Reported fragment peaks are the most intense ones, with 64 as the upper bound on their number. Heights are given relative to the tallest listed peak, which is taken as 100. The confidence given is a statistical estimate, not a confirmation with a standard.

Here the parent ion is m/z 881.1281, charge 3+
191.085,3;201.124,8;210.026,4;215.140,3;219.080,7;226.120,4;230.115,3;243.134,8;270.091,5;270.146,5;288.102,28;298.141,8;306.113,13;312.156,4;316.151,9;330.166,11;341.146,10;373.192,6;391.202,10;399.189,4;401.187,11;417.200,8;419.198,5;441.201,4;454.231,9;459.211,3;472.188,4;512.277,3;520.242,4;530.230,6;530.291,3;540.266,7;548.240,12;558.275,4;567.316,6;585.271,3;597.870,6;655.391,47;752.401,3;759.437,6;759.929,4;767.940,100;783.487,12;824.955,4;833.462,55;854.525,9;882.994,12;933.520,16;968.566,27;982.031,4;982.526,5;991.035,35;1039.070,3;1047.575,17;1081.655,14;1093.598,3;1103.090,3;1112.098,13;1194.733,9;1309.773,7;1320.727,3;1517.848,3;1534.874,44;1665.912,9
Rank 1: MSSIEIDTVMPQDLINAKPAAAAVR
Confidence in the match: 99%
Modifications: none
Molecular formula: C113H193N31O37S2
Precursor mass error: +0.4 ppm
Explained intensity: 90%
Backbone bonds with an ion: 16 of 24
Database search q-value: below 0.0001
Marked peaks: 767.940 (y15++), 833.462 (y16++), 655.391 (y7), 1534.874 (y15), 991.035 (y19++), 288.102 (b3-H2O), 968.566 (y10), 1047.575 (y20++), 933.520 (y18++), 1081.655 (y11), 1112.098 (y21++), 306.113 (b3), 783.487 (y8), 882.994 (y17++), 548.240 (b5), 330.166 (int(SIE)), 401.187 (b4-H2O), 341.146 (int(PQD)), 391.202 (a4), 1665.912 (y16), 854.525 (y9), 316.151 (int(DTV)), 454.231 (int(PQDL)), 1194.733 (y12), 417.200 (int(SSIE)), 243.134 (int(IE)), 201.124 (int(SI)), 298.141 (int(DTV-H2O)), 219.080 (b2), 1309.773 (y13), 530.230 (b5-H2O), 597.870 (y12++), 567.316 (int(PQDLI)), 419.198 (b4), 982.526 (y19-NH3++), 312.156 (int(SIE-H2O)), 520.242 (a5), 226.120 (int(PQ)), 824.955 (y16-NH3++), 472.188 (int(MPQD)), 982.031 (y19-H2O++), 1103.090 (y21-H2O++), 1039.070 (y20-NH3++), 215.140 (int(IE-CO)), 1517.848 (y15-NH3), 459.211 (int(EIDT)), 191.085 (a2)

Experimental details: Peptides were generated by digestion with trypsin. MS/MS acquired on Q Exactive.